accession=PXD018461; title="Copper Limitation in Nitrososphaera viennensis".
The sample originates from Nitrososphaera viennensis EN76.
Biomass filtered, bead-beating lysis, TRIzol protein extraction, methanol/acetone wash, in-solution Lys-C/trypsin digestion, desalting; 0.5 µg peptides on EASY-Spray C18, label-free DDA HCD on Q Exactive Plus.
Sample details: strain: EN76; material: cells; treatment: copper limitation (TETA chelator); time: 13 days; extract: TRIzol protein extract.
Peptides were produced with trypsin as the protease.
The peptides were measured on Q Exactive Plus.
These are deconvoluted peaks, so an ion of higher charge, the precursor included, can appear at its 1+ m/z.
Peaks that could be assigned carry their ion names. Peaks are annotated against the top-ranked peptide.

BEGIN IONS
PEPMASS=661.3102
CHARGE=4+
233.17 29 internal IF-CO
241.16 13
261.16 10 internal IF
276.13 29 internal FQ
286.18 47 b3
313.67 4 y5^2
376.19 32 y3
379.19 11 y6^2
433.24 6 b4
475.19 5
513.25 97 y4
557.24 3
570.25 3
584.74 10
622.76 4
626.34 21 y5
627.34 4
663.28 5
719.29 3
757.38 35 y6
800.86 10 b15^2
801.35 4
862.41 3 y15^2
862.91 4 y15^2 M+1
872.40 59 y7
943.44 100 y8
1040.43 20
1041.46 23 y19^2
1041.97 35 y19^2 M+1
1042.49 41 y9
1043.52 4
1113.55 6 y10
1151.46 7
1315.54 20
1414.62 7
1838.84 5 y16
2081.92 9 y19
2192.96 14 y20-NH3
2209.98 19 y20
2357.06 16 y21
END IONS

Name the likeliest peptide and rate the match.
TAIFQGGEDRHGEMAVADMIHNSR (almost certain)

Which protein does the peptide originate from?
Putative glyceraldehyde-3-phosphate dehydrogenase, phosphorylating (gap, A0A060HNE8), residues 136 to 159.